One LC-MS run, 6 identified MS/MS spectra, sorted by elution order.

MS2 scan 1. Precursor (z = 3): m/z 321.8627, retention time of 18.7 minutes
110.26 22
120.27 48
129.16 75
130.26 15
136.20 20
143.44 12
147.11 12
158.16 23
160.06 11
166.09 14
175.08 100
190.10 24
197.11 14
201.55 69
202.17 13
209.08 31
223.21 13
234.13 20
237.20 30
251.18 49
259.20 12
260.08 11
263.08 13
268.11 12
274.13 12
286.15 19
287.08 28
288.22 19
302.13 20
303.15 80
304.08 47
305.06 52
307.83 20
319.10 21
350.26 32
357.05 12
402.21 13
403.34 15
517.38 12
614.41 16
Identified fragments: 175.08 y1+ +R | 303.15 y2+ +K | 402.21 y3+ +V | 517.38 y4+ +D | 259.20 y4++ | 614.41 y5+ +P | 307.83 y5++ | 251.18 b2+ +LH | 350.26 b3+ +V | 158.16 y1-NH3+ | 223.21 a2+
Match: LHVPDVKR
Reliability: firm
Molecular formula: C43H74N14O11 | Bond coverage: 6 of 7 | Residues whose order the peaks leave open: L1-H2

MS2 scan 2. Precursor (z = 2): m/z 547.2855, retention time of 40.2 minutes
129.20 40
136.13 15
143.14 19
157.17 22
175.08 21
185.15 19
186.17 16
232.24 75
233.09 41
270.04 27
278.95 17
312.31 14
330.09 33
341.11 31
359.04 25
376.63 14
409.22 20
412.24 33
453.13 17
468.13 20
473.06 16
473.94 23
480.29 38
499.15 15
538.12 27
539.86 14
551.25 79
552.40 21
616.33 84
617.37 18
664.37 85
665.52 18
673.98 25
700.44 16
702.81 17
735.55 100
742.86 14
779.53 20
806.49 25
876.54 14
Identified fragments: 175.08 y1+ +R | 409.22 y3+ +YA | 480.29 y4+ +A | 551.25 y5+ +A | 664.37 y6+ +I | 735.55 y7+ +A | 806.49 y8+ +A | 359.04 b4+ | 157.17 y1-H2O+ | 473.94 y10-H2O++ | 270.04 b3-H2O+ | 341.11 b4-H2O+ | 412.24 b5-H2O+ | 538.12 precursor-H2O++ | 136.13 immonium Y | 552.40 y5+ M+1 | 665.52 y6+ M+1
Match: ESAAAIAAYAR
Reliability: firm
Molecular formula: C47H76N14O16 | Bond coverage: 7 of 10 | Organism: Methylorubrum extorquens | Residues whose order the peaks leave open: E1-A3, Y9-A10

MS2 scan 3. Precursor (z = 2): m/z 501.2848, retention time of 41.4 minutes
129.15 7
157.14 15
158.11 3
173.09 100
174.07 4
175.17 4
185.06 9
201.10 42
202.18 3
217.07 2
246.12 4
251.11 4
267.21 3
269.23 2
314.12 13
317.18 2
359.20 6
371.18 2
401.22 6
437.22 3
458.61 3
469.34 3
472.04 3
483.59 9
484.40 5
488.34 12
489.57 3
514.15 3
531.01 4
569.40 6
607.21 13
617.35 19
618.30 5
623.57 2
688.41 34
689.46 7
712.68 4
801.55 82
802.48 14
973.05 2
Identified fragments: 175.17 y1+ +R | 246.12 y2+ +A | 359.20 y3+ +I | 488.34 y4+ +E | 617.35 y5+ +E | 688.41 y6+ +A | 801.55 y7+ +L | 401.22 y7++ | 201.10 b2+ +TV | 314.12 b3+ +L | 157.14 y1-H2O+ | 173.09 a2+ | 618.30 y5+ M+1 | 689.46 y6+ M+1 | 802.48 y7+ M+1
Match: TVLAEEIAR
Reliability: firm
Molecular formula: C43H76N12O15 | Bond coverage: 7 of 8 | Residues whose order the peaks leave open: T1-V2

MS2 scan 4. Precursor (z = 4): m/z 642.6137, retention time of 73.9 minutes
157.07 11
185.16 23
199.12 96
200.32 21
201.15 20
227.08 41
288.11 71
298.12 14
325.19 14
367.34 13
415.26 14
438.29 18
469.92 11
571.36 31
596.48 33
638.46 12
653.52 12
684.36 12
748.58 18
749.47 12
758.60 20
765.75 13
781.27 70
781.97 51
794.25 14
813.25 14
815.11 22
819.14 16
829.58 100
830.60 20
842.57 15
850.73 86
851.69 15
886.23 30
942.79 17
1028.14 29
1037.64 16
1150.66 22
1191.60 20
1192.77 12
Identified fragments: 288.11 y2+ +IR | 571.36 y5+ +PAD | 684.36 y6+ +L | 1191.60 y11+ | 596.48 y11++ | 819.14 y24+++ | 227.08 b2+ +LL | 942.79 b19++ | 157.07 y1-H2O+ | 842.57 y17-H2O++ | 199.12 a2+ | 781.27 b16++ or y23+++ | 638.46 precursor-H2O++++ | 1192.77 y11+ M+1
Match: LLSDALRPAGGIVLPSHDALPADIR
Reliability: good
Molecular formula: C114H191N33O34 | Bond coverage: 6 of 24 | Organism: Methylorubrum extorquens | Residues whose order the peaks leave open: S3-L14, P15-A19, P21-D23, I24-R25

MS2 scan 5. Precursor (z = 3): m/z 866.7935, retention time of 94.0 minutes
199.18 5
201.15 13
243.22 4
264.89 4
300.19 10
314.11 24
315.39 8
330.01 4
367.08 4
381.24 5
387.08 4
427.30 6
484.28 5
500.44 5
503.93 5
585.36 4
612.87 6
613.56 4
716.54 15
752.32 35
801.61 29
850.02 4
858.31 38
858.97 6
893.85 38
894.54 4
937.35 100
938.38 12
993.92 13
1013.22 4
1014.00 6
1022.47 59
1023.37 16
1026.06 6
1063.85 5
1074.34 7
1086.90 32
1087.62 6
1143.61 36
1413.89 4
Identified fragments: 716.54 y12++ | 752.32 y13++ +A | 801.61 y14++ +V | 858.31 y15++ +L | 893.85 y16++ +A | 937.35 y17++ +S | 993.92 y18++ +L | 1022.47 y19++ +G | 1086.90 y20++ +E | 201.15 b2+ +EA | 314.11 b3+ +I | 427.30 b4+ +I | 613.56 b6+ +EG | 585.36 a6+
Match: EAIIEGLSALVAPESLVTTEDERR
Reliability: good
Molecular formula: C111H188N30O41 | Bond coverage: 11 of 23 | Residues whose order the peaks leave open: E1-A2, P13-R24

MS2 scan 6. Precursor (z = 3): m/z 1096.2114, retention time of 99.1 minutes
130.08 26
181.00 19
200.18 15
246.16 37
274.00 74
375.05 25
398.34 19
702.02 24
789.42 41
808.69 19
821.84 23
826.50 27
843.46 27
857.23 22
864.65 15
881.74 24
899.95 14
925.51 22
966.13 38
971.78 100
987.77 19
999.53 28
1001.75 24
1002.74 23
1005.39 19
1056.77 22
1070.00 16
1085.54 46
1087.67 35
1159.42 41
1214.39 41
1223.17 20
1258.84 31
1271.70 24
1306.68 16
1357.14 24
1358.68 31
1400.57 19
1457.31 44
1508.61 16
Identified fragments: 1087.67 y9+ | 1271.70 y11+ +AI | 1400.57 y12+ +E | 826.50 y14++ +HN | 1056.77 y18++ | 1085.54 y19++ +G | 881.74 y23+++ | 971.78 y26+++ +PTA | 1005.39 y27+++ +T | 843.46 b8+ | 246.16 a2+ | 274.00 y2+ or b2+ | 375.05 b3+ or y3+
Match: SWTPTAQAQFGFLVTHNEAISIADYYTVR
Reliability: good
Molecular formula: C151H220N38O45 | Bond coverage: 10 of 28 | Residues whose order the peaks leave open: S1-W2, P4-A6, Q7-A8, Q9-F10, F12-T15, H16-N17, A19-I20, S21-R29

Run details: The sample was sourced from Methylorubrum extorquens PA1. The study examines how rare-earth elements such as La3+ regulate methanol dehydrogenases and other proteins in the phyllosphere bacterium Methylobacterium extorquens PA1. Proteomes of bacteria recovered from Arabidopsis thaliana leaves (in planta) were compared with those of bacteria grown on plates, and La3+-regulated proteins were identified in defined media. Proteolysis was carried out with trypsin. Spectra from Orbitrap Fusion, fragmentation method HCD. Fragment tolerance: 0.5 m/z.